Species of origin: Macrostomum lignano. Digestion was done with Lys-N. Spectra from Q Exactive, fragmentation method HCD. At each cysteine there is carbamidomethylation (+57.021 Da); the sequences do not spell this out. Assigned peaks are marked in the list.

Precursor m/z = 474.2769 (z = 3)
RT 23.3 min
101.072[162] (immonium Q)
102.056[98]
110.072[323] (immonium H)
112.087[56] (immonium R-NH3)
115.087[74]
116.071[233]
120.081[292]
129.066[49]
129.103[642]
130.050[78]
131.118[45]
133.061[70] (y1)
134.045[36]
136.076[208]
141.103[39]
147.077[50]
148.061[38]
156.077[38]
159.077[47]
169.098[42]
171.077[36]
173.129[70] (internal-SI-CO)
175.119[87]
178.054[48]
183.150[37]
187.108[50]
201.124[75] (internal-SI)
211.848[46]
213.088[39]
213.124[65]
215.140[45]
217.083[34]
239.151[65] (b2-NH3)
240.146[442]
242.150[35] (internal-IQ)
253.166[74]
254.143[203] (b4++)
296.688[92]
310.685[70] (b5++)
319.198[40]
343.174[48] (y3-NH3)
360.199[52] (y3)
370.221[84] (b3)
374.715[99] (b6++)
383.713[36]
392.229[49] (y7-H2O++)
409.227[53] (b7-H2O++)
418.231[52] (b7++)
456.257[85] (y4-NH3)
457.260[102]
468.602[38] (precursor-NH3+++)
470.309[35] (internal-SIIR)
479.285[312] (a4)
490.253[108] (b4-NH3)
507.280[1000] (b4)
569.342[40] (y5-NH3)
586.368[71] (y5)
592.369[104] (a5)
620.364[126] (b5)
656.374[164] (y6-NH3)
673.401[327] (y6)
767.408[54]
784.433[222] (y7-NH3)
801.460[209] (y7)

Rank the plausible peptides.
VRNHIQSIIRAN [99%]

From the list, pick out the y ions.
y1, y3, y5, y6 and y7.

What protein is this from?
VWFA domain-containing protein (A0A1I8J3N9), residues 8 to 19 (shared; other genes: 9).

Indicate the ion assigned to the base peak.
m/z: 507.280 | Ion: b4 | Description: the first 4 residues (VRNH), charge 1+